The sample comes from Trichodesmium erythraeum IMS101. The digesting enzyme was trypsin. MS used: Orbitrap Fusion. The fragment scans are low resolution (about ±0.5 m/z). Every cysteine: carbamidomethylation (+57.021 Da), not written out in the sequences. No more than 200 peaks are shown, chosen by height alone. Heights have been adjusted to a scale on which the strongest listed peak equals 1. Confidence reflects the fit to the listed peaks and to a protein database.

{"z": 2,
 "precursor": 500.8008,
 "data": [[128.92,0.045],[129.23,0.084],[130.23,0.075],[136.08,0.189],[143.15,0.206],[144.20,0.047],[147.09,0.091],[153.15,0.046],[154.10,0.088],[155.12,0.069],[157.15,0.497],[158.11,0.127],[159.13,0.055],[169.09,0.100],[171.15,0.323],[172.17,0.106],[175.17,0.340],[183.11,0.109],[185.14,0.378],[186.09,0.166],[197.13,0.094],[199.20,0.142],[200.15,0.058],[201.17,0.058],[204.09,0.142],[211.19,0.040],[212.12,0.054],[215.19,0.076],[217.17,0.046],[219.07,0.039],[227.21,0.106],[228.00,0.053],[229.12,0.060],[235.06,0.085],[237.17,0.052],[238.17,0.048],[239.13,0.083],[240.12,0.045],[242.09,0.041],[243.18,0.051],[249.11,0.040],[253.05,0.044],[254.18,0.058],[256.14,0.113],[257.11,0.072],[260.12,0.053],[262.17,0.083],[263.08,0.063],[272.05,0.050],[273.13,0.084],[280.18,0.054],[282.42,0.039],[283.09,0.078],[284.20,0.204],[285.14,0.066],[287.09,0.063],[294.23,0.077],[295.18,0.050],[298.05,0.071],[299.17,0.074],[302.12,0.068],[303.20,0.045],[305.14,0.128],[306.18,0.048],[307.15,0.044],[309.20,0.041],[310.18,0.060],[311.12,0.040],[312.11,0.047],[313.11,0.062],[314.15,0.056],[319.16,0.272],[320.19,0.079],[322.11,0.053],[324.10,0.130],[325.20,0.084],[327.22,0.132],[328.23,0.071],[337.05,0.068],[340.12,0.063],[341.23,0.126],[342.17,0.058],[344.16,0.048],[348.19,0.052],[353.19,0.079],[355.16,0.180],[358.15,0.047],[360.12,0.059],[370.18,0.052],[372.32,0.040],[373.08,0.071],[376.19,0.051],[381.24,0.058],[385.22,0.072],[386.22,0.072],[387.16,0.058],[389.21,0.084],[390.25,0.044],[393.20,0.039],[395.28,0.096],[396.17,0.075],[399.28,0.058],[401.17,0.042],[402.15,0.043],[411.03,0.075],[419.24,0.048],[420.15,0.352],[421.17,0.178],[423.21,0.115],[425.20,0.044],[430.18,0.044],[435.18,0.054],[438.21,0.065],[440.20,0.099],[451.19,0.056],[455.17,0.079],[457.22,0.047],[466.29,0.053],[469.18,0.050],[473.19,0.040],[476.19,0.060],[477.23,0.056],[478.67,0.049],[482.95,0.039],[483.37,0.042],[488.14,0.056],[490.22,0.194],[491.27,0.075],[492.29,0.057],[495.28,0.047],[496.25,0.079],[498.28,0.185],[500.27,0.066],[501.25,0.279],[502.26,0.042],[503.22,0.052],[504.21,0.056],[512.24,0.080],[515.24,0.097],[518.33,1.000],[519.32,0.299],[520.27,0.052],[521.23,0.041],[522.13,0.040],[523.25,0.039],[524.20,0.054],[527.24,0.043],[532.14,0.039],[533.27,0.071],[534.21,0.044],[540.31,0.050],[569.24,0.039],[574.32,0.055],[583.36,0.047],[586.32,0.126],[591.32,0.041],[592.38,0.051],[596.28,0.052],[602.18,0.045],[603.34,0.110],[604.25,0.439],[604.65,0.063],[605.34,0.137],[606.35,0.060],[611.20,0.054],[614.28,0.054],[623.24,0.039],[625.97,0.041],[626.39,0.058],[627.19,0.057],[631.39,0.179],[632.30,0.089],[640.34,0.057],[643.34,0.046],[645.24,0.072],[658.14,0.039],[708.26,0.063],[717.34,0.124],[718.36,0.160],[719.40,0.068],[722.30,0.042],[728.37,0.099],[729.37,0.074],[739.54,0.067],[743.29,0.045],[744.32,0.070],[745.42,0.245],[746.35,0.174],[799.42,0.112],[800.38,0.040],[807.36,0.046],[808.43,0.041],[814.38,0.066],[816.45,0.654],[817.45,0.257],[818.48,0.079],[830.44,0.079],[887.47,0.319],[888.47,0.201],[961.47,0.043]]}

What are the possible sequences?
* LAANLPVFR, 0.99

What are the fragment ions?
{"175.17": "y1", "322.11": "y2", "518.33": "y4", "631.39": "y5", "745.42": "y6", "816.45": "y7", "887.47": "y8", "185.14": "b2", "256.14": "b3", "370.18": "b4", "483.37": "b5", "305.14": "y2-NH3", "728.37": "y6-NH3", "799.42": "y7-NH3", "353.19": "b4-NH3", "466.29": "b5-NH3", "157.15": "a2", "519.32": "y4 isotope", "632.30": "y5 isotope", "800.38": "y7-NH3 isotope", "817.45": "y7 isotope", "888.47": "y8 isotope"}

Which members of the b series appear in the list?
b2, b3, b4 and b5.

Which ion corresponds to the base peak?
Ion: y4. m/z: 518.33. Corresponds to the last 4 residues (PVFR), charge 1+.

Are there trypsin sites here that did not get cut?
No.

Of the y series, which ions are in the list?
y1, y2, y4, y5, y6, y7 and y8.